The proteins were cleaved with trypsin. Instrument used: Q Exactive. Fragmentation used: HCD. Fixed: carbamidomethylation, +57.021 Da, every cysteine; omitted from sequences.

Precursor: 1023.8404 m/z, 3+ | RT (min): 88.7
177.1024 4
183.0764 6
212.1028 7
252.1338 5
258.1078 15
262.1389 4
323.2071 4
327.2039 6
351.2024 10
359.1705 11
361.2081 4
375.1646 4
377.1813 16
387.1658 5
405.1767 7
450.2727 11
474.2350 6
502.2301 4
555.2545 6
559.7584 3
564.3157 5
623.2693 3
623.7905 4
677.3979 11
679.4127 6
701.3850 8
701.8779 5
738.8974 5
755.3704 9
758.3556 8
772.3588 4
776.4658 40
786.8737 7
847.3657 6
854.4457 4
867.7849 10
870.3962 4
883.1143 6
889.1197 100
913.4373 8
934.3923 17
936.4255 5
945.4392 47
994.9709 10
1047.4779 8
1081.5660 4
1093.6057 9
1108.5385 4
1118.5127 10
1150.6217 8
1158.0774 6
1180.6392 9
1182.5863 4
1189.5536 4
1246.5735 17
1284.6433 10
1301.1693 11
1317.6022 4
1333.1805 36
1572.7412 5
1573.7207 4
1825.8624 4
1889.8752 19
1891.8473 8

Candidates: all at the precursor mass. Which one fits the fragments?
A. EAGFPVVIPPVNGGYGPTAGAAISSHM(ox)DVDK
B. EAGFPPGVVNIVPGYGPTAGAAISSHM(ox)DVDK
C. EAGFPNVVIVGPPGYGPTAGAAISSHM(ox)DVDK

The answer is B, EAGFPPGVVNIVPGYGPTAGAAISSHM(ox)DVDK.

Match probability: 0.99
Labelled peaks:
183.0764: b(2)-H2O+
252.1338: internal PPG
258.1078: b(3)+
262.1389: y(2)+
327.2039: internal VNI
351.2024: internal PPGV
361.2081: y(3)+
375.1646: internal PGYG
377.1813: a(4)+
387.1658: b(4)-H2O+
405.1767: b(4)+
450.2727: internal PPGVV
474.2350: a(5)+
502.2301: b(5)+
559.7584: y(10)++
564.3157: internal PPGVVN
623.2693: y(5)+
623.7905: y(12)++
755.3704: b(8)+
758.3556: y(15)++
786.8737: y(16)++
847.3657: y(7)+
854.4457: b(9)+
870.3962: y(8)-CH4SO+
913.4373: y(19)-CH4SO++
934.3923: y(8)+
936.4255: y(19)-H2O++
945.4392: y(19)++
994.9709: y(20)++
1047.4779: y(9)+
1081.5660: b(11)+
1108.5385: y(22)++
1118.5127: y(10)+
1158.0774: y(23)++
1180.6392: b(12)+
1189.5536: y(11)+
1246.5735: y(12)+
1284.6433: y(26)++
1301.1693: y(27)-CH4SO++
1317.6022: y(13)+
1333.1805: y(27)++
1572.7412: y(16)+
1825.8624: y(19)-CH4SO+
1889.8752: y(19)+